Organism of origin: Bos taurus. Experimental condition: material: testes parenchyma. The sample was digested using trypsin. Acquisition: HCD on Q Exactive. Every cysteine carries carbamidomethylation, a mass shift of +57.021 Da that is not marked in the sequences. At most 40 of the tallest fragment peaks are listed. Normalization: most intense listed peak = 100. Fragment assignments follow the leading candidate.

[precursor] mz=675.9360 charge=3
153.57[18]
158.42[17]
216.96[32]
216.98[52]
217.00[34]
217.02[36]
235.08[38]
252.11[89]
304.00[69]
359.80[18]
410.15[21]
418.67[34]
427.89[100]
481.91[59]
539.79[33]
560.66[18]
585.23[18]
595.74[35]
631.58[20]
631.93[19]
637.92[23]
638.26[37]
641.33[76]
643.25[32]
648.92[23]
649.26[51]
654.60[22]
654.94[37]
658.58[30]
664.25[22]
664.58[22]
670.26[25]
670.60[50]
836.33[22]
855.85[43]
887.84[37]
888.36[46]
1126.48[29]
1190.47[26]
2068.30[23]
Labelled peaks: 1190.47 y10, 595.74 y10++, 887.84 y16++, 637.92 y17+++, 252.11 b2, 836.33 b8, 418.67 b8++, 1126.48 y10-CH4SO, 855.85 y16-CH4SO++, 235.08 b2-NH3, 410.15 b8-NH3++, 654.60 parent-CH4SO+++, 670.26 parent-NH3+++, 638.26 y17+++ iso1, 654.94 parent-CH4SO+++ iso1, 670.60 parent-NH3+++ iso1
Sequence: NHGESSHSPDM[Oxidation]SYEAM[Oxidation]SK
Conf.: 0.60
Close rivals: another sequence or form (prob. 0.40)
Neutral mass: 2024.786 Da